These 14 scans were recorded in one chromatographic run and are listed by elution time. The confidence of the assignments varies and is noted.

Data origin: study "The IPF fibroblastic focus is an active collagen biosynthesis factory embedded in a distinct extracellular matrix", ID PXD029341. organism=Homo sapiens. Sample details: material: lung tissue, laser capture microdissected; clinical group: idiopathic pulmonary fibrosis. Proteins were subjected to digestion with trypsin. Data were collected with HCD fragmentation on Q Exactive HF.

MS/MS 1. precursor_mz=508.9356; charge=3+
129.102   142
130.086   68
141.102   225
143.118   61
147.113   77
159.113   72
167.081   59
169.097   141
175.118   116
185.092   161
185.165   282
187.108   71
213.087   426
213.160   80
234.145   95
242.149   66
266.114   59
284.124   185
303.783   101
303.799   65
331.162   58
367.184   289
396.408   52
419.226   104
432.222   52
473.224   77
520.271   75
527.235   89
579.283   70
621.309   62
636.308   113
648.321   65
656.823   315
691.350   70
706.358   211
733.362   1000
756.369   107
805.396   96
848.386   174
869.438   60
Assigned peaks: nothing assigned
Candidate: unassigned

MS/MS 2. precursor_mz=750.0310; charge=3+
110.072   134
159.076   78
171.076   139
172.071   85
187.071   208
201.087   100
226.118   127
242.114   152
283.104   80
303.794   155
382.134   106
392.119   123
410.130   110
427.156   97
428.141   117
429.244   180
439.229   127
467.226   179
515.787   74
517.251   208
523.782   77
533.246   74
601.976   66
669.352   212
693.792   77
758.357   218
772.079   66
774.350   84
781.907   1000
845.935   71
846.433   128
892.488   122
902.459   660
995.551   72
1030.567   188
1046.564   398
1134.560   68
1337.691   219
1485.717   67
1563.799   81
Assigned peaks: 429.24 = y_5, 892.49 = y_10, 1046.56 = y_12, 523.78 = y_12^2, 1337.69 = y_15, 669.35 = y_15^2, 781.91 = y_18^2, 845.94 = y_20^2, 902.46 = y_21^2, 187.07 = b_2, 283.10 = b_3-18, 427.16 = b_5-18, 428.14 = b_5-17, 159.08 = a_2, 171.08 = P[+15.9949]G internal, 172.07 = NG internal, 201.09 = SP[+15.9949] internal, 226.12 = GAP internal, 242.11 = P[+15.9949]GA internal, 467.23 = P[+15.9949]GAPGA internal, 517.25 = PGAPGH internal, 110.07 = imm H, 846.43 = y_20^2 iso1
Candidate: GENGSP[+15.9949]GAPGAPGHPGPP[+15.9949]GPVGPAGK
Confidence: very weak, 35%
Competing matches: another sequence or form (moderate, 65%)

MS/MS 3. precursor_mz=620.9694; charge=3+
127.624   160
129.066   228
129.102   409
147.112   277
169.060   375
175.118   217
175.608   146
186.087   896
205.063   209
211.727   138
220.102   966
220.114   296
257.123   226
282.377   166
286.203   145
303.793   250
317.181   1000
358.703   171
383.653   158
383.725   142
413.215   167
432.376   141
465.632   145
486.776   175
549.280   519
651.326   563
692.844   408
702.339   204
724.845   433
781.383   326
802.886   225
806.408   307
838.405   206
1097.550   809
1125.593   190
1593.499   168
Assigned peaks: 147.11 = y_1, 317.18 = y_3, 702.34 = y_8, 1097.55 = y_12, 549.28 = y_12^2, 651.33 = y_14^2, 724.85 = y_15^2, 802.89 = y_17^2, 838.41 = y_18^2, 186.09 = b_2, 257.12 = b_3, 413.22 = b_5, 129.10 = y_1-18, 692.84 = y_15-64^2, 806.41 = y_18-64^2, 169.06 = b_2-17, 129.07 = AG internal, 205.06 = M[+15.9949]G internal
Candidate: GQAGVM[+15.9949]GFP[+15.9949]GPKGAAGEP[+15.9949]GK
Confidence: very weak, 35%
Competing matches: another sequence or form (moderate, 65%)

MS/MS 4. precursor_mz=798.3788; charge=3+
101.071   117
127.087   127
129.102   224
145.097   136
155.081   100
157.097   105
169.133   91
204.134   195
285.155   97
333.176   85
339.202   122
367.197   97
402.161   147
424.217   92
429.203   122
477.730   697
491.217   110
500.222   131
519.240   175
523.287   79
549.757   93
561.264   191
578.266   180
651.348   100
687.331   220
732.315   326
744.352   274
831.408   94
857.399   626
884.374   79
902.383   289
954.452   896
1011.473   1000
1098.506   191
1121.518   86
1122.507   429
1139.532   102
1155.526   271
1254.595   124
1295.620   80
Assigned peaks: nothing assigned
Candidate: unassigned

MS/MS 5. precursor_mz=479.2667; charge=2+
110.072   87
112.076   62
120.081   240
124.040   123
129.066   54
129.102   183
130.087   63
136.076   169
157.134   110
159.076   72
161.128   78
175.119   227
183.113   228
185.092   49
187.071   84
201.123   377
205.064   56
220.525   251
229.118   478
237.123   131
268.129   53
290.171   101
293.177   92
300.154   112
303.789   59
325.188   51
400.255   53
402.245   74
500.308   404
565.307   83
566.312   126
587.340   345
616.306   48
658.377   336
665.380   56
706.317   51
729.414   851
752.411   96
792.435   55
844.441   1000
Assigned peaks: 290.17 = y_2, 500.31 = y_4, 587.34 = y_5, 658.38 = y_6, 729.41 = y_7, 844.44 = y_8, 229.12 = b_2, 300.15 = b_3, 129.10 = y_1-18, 130.09 = y_1-17, 201.12 = a_2, 159.08 = AS internal, 185.09 = SP internal, 187.07 = DA internal
Candidate: IDAASPLE[+14.0157]K
Confidence: strong, 85%
Competing matches: another sequence or form (very weak, 15%)

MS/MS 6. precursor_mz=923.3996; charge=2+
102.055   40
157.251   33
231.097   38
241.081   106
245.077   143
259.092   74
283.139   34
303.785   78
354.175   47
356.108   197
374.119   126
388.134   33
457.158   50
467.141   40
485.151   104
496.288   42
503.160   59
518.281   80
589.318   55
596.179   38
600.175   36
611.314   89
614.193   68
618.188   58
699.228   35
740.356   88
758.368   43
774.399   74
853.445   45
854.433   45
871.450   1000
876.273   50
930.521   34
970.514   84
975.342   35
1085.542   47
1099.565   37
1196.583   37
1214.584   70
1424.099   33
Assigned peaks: 518.28 = y_4, 589.32 = y_5, 774.40 = y_7, 871.45 = y_8, 970.51 = y_9, 1085.54 = y_10, 1214.58 = y_11, 259.09 = b_2, 374.12 = b_3, 503.16 = b_4, 876.27 = b_7, 975.34 = b_8, 853.45 = y_8-18, 1196.58 = y_11-18, 241.08 = b_2-18, 356.11 = b_3-18, 485.15 = b_4-18, 614.19 = b_5-18, 102.06 = a_1, 231.10 = a_2, 245.08 = ED internal, 283.14 = PGQ internal, 354.18 = PGQA internal, 388.13 = EEE internal, 496.29 = PGQAK[+14.0157] internal, 611.31 = PGQAK[+14.0157]D internal
Candidate: EEDEEEDVPGQAK[+14.0157]DEL
Confidence: moderate, 65%
Competing matches: EEDEEEDVPGQAKDE[+14.0157]L (very weak, 15%); EEDEEEDVPGQAKD[+14.0157]EL (very weak, 10%)

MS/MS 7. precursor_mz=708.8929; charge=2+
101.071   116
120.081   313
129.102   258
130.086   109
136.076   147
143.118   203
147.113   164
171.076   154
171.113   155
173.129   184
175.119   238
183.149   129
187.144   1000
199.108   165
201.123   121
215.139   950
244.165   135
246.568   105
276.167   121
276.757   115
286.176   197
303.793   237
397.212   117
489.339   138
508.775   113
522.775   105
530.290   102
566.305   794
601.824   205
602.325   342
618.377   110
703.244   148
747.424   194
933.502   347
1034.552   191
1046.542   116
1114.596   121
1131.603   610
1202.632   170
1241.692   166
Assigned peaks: 147.11 = y_1, 489.34 = y_4, 618.38 = y_5, 747.42 = y_6, 933.50 = y_7, 1034.55 = y_8, 1131.60 = y_9, 566.31 = y_9^2, 1202.63 = y_10, 601.82 = y_10^2, 215.14 = b_2, 286.18 = b_3, 129.10 = y_1-18, 130.09 = y_1-17, 508.78 = y_8-18^2, 187.14 = a_2, 171.11 = PT-28 internal, 173.13 = LS-28 internal, 199.11 = PT internal, 201.12 = LS internal
Candidate: TLAPTWEELSK[+14.0157]K
Confidence: strong, 85%
Competing matches: another sequence or form (very weak, 15%)

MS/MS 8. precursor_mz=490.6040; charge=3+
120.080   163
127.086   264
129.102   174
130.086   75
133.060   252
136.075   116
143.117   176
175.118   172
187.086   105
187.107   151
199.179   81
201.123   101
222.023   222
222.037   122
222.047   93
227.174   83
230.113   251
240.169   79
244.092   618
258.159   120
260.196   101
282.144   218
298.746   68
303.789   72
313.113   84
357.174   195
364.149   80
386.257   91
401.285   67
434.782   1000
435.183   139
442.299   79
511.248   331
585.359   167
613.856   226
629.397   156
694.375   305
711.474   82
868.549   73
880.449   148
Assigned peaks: 175.12 = y_1, 401.29 = y_3, 629.40 = y_5, 386.26 = y_6^2, 434.78 = y_7^2, 613.86 = y_11^2, 244.09 = b_2, 313.11 = b_3-18
Candidate: DQSVGDPK[+14.0157]IDLIR
Confidence: strong, 90%

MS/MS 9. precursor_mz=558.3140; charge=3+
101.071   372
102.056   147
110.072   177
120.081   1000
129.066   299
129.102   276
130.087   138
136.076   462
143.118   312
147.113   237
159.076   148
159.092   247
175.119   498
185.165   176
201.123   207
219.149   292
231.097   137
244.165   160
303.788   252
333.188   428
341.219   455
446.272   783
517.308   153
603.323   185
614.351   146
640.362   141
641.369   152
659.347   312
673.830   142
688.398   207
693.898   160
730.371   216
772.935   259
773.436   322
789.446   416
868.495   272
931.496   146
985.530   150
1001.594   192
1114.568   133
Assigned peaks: 175.12 = y_1, 333.19 = y_3, 446.27 = y_4, 688.40 = y_6, 789.45 = y_7, 1001.59 = y_9, 693.90 = y_12^2, 772.94 = y_14^2, 129.07 = b_2, 985.53 = b_10, 1114.57 = b_11, 101.07 = a_2, 102.06 = imm E, 773.44 = y_14^2 iso1
Candidate: GAGTNEK[+14.0157]VLTEIIASR
Confidence: moderate, 75%
Competing matches: GAGTNE[+14.0157]KVLTEIIASR (very weak, 15%); another sequence or form (very weak, 10%)

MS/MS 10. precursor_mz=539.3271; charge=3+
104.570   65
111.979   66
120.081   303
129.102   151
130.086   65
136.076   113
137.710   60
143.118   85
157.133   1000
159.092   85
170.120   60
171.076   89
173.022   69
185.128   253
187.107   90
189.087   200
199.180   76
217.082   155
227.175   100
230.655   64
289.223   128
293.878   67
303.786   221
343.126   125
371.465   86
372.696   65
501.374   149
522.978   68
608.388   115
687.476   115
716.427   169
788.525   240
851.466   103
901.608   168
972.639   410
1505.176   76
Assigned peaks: 289.22 = y_2, 501.37 = y_4, 687.48 = y_6, 788.53 = y_7, 901.61 = y_8, 972.64 = y_9, 608.39 = y_12^2, 716.43 = y_14^2, 185.13 = b_2, 129.10 = y_1-18, 130.09 = y_1-17, 157.13 = a_2, 171.08 = TS-18 internal, 187.11 = SV internal, 189.09 = TS internal, 217.08 = SE internal
Candidate: AISESGVALTSVLVK[+14.0157]K
Confidence: strong, 90%

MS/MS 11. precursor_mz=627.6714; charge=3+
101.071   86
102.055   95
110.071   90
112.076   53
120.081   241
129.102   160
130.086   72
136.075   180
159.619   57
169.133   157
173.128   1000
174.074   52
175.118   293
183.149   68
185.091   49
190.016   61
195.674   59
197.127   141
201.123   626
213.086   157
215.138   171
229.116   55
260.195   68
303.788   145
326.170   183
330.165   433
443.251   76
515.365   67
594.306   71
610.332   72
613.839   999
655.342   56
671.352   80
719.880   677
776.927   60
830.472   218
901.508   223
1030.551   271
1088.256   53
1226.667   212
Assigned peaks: 175.12 = y_1, 515.37 = y_4, 830.47 = y_7, 901.51 = y_8, 1030.55 = y_9, 1226.67 = y_11, 613.84 = y_11^2, 671.35 = y_12^2, 719.88 = y_13^2, 201.12 = b_2, 330.17 = b_3, 443.25 = b_4, 173.13 = a_2, 169.13 = PV-28 internal, 185.09 = PD-28 internal, 197.13 = PV internal, 213.09 = PD internal, 229.12 = VE internal, 326.17 = IPD internal, 102.06 = imm E
Candidate: TVEIPDPVEAGEEVK[+14.0157]VR
Confidence: strong, 85%
Competing matches: another sequence or form (very weak, 15%)

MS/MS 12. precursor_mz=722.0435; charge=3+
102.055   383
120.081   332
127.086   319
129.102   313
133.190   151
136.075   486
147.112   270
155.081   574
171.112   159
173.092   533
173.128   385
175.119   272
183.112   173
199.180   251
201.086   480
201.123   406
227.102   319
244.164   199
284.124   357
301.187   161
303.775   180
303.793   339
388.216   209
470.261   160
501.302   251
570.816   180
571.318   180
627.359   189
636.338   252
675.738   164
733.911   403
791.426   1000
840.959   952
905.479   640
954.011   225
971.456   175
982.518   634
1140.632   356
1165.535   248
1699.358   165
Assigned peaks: nothing assigned
Candidate: no peptide assigned

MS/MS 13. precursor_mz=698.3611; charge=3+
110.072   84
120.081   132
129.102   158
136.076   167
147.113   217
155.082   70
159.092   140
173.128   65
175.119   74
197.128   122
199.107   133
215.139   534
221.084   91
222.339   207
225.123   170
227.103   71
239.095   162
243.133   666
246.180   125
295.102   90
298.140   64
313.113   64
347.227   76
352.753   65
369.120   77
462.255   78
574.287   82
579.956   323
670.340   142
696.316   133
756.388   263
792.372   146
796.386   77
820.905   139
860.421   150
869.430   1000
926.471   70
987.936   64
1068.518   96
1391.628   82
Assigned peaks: 147.11 = y_1, 246.18 = y_2, 347.23 = y_3, 462.26 = y_4, 792.37 = y_8, 1068.52 = y_10, 670.34 = y_12^2, 756.39 = y_14^2, 820.91 = y_15^2, 869.43 = y_16^2, 579.96 = y_16^3, 243.13 = b_2, 129.10 = y_1-18, 860.42 = y_16-18^2, 225.12 = b_2-18, 215.14 = a_2, 199.11 = PE-28 internal, 227.10 = PE internal, 298.14 = PEA internal, 136.08 = imm Y
Candidate: ELIPEATEK[+14.0157]YLGGTDDTVK
Confidence: moderate, 75%
Competing matches: ELIPEATE[+14.0157]KYLGGTDDTVK (very weak, 15%)

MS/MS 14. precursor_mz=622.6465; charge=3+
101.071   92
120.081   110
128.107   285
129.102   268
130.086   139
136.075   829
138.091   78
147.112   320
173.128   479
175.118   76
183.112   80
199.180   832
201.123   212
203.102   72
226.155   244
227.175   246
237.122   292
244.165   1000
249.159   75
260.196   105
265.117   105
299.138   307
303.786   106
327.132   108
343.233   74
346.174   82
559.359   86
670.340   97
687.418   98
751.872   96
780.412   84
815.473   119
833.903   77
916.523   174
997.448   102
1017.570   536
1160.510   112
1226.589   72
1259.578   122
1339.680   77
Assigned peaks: 147.11 = y_1, 244.17 = y_2, 343.23 = y_3, 780.41 = y_6, 1226.59 = y_9, 1339.68 = y_10, 670.34 = y_10^2, 751.87 = y_11^2, 201.12 = b_2, 129.10 = y_1-18, 130.09 = y_1-17, 226.16 = y_2-18, 183.11 = b_2-18, 346.17 = b_3-18, 173.13 = a_2, 237.12 = TY-28 internal, 265.12 = TY internal, 299.14 = YY-28 internal, 327.13 = YY internal, 136.08 = imm Y
Candidate: VTYYLDW[+31.9898]IHHYVPK
Confidence: strong, 85%
Competing matches: another sequence or form (very weak, 15%)